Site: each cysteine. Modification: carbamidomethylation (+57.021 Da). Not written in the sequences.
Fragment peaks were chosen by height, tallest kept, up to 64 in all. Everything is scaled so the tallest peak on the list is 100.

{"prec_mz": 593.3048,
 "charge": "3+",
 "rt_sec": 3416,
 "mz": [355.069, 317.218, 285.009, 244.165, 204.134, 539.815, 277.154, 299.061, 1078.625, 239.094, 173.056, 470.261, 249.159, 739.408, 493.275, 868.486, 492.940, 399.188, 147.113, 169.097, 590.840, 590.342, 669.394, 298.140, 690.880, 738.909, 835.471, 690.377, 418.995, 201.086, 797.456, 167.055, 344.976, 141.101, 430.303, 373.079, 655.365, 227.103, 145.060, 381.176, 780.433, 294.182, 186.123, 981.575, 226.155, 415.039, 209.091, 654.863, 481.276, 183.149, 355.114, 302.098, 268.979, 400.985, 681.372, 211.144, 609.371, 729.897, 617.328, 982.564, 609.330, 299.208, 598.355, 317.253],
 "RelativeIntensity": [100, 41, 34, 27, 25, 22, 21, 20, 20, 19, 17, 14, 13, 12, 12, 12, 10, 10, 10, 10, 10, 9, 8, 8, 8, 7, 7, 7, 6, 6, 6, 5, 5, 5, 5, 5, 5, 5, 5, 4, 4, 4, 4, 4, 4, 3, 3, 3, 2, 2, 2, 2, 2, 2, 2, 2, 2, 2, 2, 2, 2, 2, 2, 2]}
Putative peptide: GDEPAETPLAQAKPEPK (confidence 0.99)
Elemental formula: C77H124N20O28 | Monoisotopic mass: 1776.8894 Da | Matched intensity: 41% | Bonds covered: 14 of 16 | Protein: PilZ domain-containing protein (Bd0378, Q6MQT2) | Position in protein: 156-172 | Residues whose order the peaks leave open: G1-D2, P14-E15
Fragment ions: 145.060 is a(2), 147.113 is y(1), 173.056 is b(2), 226.155 is y(2)-18, 244.165 is y(2), 298.140 is int. EPA, 302.098 is b(3), 399.188 is int. PAET, 470.261 is y(4), 481.276 is int. PLAQA, 492.940 is y(14)^3+, 493.275 is y(14)^3+ 13C, 539.815 is y(10)^2+, 590.342 is y(11)^2+, 590.840 is y(11)^2+ 13C, 598.355 is y(5), 609.371 is int. PLAQAK, 654.863 is y(12)^2+, 669.394 is y(6), 681.372 is y(13)-18^2+, 690.377 is y(13)^2+, 690.880 is y(13)^2+ 13C, 729.897 is y(14)-18^2+, 738.909 is y(14)^2+, 739.408 is y(14)^2+ 13C, 780.433 is y(7)-17, 797.456 is y(7), 868.486 is y(8), 981.575 is y(9), 1078.625 is y(10)

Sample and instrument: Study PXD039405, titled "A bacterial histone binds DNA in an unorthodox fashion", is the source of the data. Conditions of this sample: organism: Bdellovibrio bacteriovorus; material: cells; extract: whole cell extract; method: Q Exactive, HCD, 120 min gradient. Digestion of the proteins employed trypsin. Tandem mass spectra were obtained by HCD.